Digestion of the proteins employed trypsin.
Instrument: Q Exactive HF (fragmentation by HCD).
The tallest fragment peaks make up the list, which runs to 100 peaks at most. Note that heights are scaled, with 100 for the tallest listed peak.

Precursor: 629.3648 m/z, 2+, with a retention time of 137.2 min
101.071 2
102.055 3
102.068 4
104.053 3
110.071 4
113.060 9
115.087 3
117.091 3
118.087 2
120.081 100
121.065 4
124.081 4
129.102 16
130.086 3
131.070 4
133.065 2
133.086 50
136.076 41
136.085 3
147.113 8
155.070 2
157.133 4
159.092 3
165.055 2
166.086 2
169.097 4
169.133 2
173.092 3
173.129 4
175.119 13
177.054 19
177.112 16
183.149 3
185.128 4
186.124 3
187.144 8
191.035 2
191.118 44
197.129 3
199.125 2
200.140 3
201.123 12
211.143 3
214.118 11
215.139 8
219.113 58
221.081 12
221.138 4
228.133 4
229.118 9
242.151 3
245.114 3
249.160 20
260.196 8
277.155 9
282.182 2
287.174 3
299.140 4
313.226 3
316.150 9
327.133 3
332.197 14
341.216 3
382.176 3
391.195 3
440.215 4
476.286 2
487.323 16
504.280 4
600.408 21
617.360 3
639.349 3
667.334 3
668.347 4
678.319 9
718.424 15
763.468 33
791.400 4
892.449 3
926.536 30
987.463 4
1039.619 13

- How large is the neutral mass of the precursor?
  1256.715 Da; that is (m/z − 1.00728) times 2.

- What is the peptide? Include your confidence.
  FALYYIGGIIK
ID confidence: secure

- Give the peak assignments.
  120.081: imm F; 219.113: b2; 191.118: a2; 136.076: imm Y; 763.468: y7; 926.536: y8; 600.408: y6; 249.160: internal-LY-CO; 129.102: y1-H2O; 487.323: y5; 332.197: b3; 1039.619: y9; 277.155: internal-LY; 147.113: y1; 260.196: y2; 185.128: internal-AL; 157.133: internal-AL-CO; 228.133: internal-IGG; 299.140: internal-YY-CO; 440.215: internal-LYY; 391.195: internal-YIGG; 130.086: y1-NH3; 341.216: internal-IGGI; 327.133: internal-YY

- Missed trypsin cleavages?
  No missed cleavages.

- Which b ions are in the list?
  b2 and b3.

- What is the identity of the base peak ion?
  It is imm F at m/z 120.081: the immonium ion of phenylalanine.